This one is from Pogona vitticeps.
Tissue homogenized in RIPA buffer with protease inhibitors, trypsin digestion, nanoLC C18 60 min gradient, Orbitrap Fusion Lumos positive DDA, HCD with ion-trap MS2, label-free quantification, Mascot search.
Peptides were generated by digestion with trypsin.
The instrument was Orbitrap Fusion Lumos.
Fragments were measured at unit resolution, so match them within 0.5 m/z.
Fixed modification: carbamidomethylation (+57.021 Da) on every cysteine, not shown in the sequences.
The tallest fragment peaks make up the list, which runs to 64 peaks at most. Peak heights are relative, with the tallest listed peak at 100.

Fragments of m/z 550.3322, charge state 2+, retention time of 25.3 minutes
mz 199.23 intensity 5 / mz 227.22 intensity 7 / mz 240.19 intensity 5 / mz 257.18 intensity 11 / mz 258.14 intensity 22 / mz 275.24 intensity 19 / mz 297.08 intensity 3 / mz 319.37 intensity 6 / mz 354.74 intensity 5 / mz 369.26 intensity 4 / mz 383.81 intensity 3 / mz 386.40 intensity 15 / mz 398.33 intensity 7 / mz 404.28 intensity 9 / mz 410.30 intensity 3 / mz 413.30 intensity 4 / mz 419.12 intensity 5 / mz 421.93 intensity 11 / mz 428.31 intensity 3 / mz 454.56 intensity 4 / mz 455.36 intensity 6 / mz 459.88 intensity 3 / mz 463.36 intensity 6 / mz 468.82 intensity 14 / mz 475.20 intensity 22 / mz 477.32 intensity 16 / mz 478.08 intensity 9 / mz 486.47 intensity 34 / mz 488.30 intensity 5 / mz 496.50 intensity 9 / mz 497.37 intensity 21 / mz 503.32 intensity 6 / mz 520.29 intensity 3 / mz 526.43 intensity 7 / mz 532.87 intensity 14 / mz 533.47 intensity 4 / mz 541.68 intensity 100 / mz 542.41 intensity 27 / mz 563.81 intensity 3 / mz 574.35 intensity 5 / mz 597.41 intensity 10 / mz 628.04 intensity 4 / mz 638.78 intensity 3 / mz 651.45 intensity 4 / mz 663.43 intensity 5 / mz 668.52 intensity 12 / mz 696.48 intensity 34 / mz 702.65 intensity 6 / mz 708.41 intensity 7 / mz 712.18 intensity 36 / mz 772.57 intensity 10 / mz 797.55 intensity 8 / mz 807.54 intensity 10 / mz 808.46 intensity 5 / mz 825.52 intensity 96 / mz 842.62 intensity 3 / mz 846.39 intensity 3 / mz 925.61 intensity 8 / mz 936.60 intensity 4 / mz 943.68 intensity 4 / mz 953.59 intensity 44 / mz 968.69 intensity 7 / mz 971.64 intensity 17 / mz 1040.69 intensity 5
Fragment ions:
275.24: y2
404.28: y3
503.32: y4
574.35: y5
943.68: y8
398.33: b3
526.43: b4
597.41: b5
696.48: b6
825.52: b7
953.59: b8
477.32: b8++
257.18: y2-H2O
258.14: y2-NH3
807.54: b7-H2O
936.60: b8-NH3
668.52: a6
797.55: a7
541.68: precursor-H2O++
Peptide call: RIQKAVEQK
Probability correct: 99%
Alternatives: none in contention
Modified residues: none; Calculated monoisotopic mass: 1098.6509 Da; Precursor mass error: -1.0 ppm; From protein: Beta-enolase (ENO3, A0ABM5EJR9); Position in protein: 327-335; Protein's organism: Pogona vitticeps; Neutral mass: 1098.650 Da